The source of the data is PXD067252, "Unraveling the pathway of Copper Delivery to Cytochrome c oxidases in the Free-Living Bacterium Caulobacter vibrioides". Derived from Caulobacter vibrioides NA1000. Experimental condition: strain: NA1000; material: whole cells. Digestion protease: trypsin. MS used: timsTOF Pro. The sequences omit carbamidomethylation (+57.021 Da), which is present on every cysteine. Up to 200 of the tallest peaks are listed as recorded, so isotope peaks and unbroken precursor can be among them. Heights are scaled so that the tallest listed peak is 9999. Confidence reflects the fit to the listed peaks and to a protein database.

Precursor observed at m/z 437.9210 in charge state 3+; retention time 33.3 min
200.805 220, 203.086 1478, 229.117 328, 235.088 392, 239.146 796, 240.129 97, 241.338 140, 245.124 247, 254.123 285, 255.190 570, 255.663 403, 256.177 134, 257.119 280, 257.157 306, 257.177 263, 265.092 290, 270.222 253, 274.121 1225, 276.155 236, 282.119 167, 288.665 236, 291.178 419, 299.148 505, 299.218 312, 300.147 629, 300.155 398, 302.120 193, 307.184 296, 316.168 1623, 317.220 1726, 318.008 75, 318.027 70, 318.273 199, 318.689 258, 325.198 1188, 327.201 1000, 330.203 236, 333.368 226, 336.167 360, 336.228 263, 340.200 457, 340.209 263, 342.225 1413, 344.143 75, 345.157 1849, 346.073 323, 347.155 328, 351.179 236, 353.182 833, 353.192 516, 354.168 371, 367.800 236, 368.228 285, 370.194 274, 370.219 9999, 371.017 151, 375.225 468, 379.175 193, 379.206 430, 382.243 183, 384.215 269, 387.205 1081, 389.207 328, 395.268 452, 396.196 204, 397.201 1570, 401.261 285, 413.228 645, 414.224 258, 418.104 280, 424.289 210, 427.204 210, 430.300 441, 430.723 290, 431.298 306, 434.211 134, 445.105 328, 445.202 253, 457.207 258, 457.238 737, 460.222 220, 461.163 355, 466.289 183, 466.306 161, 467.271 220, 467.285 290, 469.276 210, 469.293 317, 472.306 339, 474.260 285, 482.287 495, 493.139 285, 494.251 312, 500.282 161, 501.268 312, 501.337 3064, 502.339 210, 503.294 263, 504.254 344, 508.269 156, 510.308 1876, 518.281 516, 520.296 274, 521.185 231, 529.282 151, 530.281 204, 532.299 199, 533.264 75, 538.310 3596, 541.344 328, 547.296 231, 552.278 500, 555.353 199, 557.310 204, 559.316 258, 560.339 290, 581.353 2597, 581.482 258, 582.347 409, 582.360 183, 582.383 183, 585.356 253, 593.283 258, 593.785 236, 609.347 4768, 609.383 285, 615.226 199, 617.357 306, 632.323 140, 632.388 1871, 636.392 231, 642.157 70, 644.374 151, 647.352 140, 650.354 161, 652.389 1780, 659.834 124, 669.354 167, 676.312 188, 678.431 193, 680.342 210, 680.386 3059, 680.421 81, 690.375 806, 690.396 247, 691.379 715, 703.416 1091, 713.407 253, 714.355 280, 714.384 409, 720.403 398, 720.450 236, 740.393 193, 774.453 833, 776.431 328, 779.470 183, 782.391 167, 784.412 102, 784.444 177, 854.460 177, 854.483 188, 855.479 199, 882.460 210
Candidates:
1. VRNPAAAMALIGK: 99%
Modified residues: none; Chemical formula: C57H102N18O15S; Error: -6.2 ppm; Cleavages seen: 9 of 12; Organism: Caulobacter vibrioides; Measured neutral mass: 1310.741 Da; Residues whose order the peaks leave open: V1-R2, I11-K13
Interpreted peaks:
- 317.220: y(3)
- 430.300: y(4)
- 501.337: y(5)
- 632.388: y(6)
- 703.416: y(7)
- 774.453: y(8)
- 256.177: b(2)
- 370.219: b(3)
- 467.271: b(4)
- 538.310: b(5)
- 609.347: b(6)
- 680.386: b(7)
- 882.460: b(9)
- 239.146: b(2)-NH3
- 353.192: b(3)-NH3
- 520.296: b(5)-H2O
- 342.225: a(3)
- 581.353: a(6)
- 652.389: a(7)
- 854.460: a(9)
- 203.086: AM internal
- 274.121: AAM internal
- 316.168: MAL internal
- 345.157: AAAM internal
- 387.205: AMAL internal
- 502.339: y(5) isotope
- 582.360: a(6) isotope